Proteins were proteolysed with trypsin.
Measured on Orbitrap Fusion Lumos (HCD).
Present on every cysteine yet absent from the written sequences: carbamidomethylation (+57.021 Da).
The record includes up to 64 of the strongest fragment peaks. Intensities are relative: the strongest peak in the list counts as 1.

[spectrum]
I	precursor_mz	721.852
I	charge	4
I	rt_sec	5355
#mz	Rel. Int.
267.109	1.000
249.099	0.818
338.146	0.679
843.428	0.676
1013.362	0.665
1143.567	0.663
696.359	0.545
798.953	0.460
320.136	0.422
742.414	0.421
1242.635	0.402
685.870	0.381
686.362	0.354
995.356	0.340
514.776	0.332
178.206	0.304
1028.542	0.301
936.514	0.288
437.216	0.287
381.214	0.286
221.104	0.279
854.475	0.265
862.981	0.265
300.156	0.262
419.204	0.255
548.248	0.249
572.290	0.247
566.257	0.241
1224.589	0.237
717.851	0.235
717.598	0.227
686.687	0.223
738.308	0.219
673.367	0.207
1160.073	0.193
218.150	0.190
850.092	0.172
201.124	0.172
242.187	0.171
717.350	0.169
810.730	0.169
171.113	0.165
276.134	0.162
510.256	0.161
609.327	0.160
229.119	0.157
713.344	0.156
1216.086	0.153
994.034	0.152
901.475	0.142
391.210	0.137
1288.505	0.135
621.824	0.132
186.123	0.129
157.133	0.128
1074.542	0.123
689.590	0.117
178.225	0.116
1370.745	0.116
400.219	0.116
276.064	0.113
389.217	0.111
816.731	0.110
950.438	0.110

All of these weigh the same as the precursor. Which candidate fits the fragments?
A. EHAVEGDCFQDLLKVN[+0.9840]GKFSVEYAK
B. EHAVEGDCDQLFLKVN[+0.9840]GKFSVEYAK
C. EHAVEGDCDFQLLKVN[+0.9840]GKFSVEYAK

Option C, EHAVEGDCDFQLLKVN[+0.9840]GKFSVEYAK. b and y ions that find a matching peak: 27 for A, 27 for B and 29 for C.

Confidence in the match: 99%
Peak identities:
267.109: b2+
249.099: b2-H2O+
338.146: b3+
843.428: y7+
1013.362: b9+
1143.567: y10+
696.359: y6+
798.953: y14++
320.136: b3-H2O+
742.414: y13++
1242.635: y11+
685.870: y12++
995.356: b9-H2O+
514.776: y9++
1028.542: y9+
936.514: y16++
437.216: b4+
381.214: y3+
854.475: y15-NH3++
862.981: y15++
300.156: AVE internal
419.204: b4-H2O+
572.290: y10++
566.257: b5+
1224.589: y21++
717.851: prec-NH3++++ iso1
717.598: prec-NH3++++
738.308: b7+
1160.073: y20++
218.150: y2+
201.124: y2-NH3+
242.187: LK internal
717.350: prec-H2O++++
171.113: AV internal
276.134: FQ internal
510.256: y4+
609.327: y5+
229.119: VE internal
1216.086: y21-NH3++
994.034: y17++
1288.505: b11+
621.824: y11++
186.123: GK internal
689.590: y24++++
1370.745: y12+
400.219: KVN[+0.9840]G internal
276.064: DC internal
389.217: FQL internal
816.731: y21+++